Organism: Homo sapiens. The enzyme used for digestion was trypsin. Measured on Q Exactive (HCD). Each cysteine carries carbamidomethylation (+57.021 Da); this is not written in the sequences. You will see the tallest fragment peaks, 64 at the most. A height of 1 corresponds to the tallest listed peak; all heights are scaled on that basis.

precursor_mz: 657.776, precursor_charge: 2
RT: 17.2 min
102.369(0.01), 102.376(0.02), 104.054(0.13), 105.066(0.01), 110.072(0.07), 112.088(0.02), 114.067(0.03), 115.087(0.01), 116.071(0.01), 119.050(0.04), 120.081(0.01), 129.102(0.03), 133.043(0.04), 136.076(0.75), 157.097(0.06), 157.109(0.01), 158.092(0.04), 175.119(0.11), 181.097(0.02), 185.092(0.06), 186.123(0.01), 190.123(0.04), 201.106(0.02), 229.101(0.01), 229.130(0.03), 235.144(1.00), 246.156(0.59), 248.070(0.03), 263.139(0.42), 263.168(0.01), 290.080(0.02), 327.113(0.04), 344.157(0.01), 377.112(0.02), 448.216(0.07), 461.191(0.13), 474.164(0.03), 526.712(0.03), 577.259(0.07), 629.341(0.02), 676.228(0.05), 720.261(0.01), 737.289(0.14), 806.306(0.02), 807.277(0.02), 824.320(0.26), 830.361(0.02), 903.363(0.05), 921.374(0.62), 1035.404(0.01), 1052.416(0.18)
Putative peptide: YVMPSCESDAR
How sure: 0.99
Chemical formula: C53H83N15O20S2
Monoisotopic mass: 1313.5380 Da
Matched intensity: 92%
Measured neutral mass: 1313.537 Da
Residues the ladder does not order: Y1-V2, S8-D9
Marked peaks: 235.144 -> a2+; 136.076 -> immonium Y; 921.374 -> y8+; 246.156 -> y2+; 263.139 -> b2+; 824.320 -> y7+; 1052.416 -> y9+; 737.289 -> y6+; 461.191 -> y8++; 104.054 -> immonium M; 175.119 -> y1+; 577.259 -> y5+; 448.216 -> y4+; 157.097 -> internal-PS-CO; 185.092 -> internal-PS; 903.363 -> y8-H2O+; 676.228 -> internal-PSCESD; 158.092 -> y1-NH3+; 133.043 -> immonium C(cam); 229.130 -> y2-NH3+; 474.164 -> internal-PSCE; 248.070 -> internal-SC; 526.712 -> y9++; 112.088 -> immonium R-NH3; 201.106 -> internal-MP-CO; 290.080 -> internal-CE; 806.306 -> y7-H2O+; 377.112 -> internal-SCE; 157.109 -> y1-H2O+; 720.261 -> y6-NH3+; 229.101 -> internal-MP; 344.157 -> y3-NH3+